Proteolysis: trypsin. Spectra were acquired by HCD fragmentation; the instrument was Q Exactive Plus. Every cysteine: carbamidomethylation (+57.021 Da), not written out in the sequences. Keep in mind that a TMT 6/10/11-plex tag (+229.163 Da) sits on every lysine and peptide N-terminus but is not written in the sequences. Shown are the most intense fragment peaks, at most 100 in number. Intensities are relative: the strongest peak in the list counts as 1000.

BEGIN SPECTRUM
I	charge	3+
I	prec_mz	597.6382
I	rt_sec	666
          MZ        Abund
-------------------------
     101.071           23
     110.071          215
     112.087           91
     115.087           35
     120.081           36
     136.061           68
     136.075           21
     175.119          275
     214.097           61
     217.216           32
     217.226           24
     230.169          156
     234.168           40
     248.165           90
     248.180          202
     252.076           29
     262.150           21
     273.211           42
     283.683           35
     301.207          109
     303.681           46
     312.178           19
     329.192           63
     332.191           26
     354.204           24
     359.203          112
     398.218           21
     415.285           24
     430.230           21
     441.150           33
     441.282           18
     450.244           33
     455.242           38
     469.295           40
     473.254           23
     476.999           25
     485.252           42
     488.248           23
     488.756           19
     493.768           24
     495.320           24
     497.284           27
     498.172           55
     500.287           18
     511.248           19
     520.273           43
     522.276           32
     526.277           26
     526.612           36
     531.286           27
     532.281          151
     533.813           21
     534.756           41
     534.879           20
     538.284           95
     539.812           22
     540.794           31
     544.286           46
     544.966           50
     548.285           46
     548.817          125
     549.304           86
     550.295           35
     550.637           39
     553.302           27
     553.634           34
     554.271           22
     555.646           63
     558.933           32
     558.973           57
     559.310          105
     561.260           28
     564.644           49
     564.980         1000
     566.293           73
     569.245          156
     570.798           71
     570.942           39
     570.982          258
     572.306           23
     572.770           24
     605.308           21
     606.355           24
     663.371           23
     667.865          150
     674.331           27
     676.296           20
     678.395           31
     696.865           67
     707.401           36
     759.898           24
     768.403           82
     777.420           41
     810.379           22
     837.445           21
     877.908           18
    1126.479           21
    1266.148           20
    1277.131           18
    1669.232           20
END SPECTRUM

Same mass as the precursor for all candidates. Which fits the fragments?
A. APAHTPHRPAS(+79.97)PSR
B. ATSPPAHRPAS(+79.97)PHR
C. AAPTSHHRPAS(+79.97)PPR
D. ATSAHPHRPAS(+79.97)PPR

Final answer: A, APAHTPHRPAS(+79.97)PSR. b and y ions that find a matching peak: 10 for A, 3 for B, 3 for C and 2 for D.

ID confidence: 99%
Marked peaks: y1 at 175.12; y2 at 262.15; y3 at 359.20; b1 at 301.21; b3 at 469.30; b4 at 606.36; b4++ at 303.68; b5 at 707.40; b5++ at 354.20; b8++ at 549.30; y9-H3PO4++ at 493.77; y10-H3PO4++ at 544.29; y13-H3PO4++ at 696.87; b8-NH3++ at 540.79; b11-H3PO4++ at 667.87; a1 at 273.21; prec-H3PO4+++ at 564.98; internal PHRPA at 559.31; immonium H at 110.07; immonium R-NH3 at 112.09; whole tag at 230.17